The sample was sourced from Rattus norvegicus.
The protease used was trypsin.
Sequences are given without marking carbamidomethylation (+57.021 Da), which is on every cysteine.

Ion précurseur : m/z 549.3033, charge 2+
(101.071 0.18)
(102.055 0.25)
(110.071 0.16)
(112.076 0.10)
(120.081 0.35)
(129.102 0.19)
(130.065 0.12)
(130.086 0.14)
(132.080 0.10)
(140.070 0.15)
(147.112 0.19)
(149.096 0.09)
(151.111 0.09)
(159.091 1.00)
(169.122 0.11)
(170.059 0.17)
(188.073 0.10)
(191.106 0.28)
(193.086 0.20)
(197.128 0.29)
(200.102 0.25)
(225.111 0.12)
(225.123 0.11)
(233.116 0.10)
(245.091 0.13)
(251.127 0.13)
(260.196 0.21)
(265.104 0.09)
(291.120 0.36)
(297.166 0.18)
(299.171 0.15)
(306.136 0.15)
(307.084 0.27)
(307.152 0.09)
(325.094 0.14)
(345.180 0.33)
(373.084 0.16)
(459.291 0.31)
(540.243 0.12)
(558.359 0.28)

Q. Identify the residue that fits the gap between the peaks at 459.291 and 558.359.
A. Between the peaks lies a gap of 99.068, matching valine (V), for which the residue mass is 99.068.

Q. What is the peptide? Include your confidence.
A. (pyro)-QLEWVAQIK - 0.99

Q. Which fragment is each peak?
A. 101.071 Imm-Q | 102.055 Imm-E | 129.102 y1-H2O | 130.086 y1-NH3 | 147.112 y1 | 159.091 Imm-W | 197.128 a2 | 225.123 b2 | 260.196 y2 | 299.171 internal-VAQ | 459.291 y4 | 540.243 b4 | 558.359 y5

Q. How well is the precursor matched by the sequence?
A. The theoretical m/z is 549.3031, which gives an error of +0.3 ppm.

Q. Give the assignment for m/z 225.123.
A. At m/z 225.123 the ion is b2, which denotes the first 2 residues (QL), charge 1+.

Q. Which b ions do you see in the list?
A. b2 and b4.